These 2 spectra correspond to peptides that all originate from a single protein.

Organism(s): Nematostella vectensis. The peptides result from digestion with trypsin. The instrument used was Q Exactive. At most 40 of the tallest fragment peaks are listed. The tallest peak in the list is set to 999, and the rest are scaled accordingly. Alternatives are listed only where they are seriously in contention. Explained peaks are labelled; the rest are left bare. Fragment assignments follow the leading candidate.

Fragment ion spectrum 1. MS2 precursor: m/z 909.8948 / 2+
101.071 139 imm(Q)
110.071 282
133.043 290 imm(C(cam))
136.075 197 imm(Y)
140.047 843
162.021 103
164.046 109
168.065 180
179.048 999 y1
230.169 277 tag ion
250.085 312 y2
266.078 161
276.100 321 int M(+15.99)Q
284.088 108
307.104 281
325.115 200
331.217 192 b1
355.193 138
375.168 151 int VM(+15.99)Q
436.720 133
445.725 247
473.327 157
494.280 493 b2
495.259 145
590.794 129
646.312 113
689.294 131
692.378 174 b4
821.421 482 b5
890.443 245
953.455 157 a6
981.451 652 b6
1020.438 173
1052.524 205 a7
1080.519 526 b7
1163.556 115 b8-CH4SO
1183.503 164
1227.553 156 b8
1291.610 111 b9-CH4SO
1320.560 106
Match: (+229.16)-TYPTEC(+57.02)VM(+15.99)QVDAC(+57.02), 0.99

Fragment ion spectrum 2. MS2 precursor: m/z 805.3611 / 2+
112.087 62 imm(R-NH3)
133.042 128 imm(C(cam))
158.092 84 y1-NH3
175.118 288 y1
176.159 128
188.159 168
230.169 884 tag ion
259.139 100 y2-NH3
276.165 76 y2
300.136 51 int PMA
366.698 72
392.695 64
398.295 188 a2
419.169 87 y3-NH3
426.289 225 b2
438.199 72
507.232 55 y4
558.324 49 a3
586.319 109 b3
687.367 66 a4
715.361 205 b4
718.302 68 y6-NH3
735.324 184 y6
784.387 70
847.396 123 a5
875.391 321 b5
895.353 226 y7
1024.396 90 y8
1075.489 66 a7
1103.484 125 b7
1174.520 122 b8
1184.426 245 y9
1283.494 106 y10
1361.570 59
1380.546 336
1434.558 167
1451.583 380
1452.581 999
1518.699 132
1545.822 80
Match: (+229.16)-PVC(+57.02)EC(+57.02)PMAC(+57.02)TR, 0.99

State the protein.
Kazal-like domain-containing protein (NEMVEDRAFT_v1g9249, A7TB37).

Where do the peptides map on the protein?
PVCECPMACTR (3-13), TYPTECVMQVDAC (25-37).

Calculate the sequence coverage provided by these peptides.
Sequence coverage is 47% (24 of 51 residues).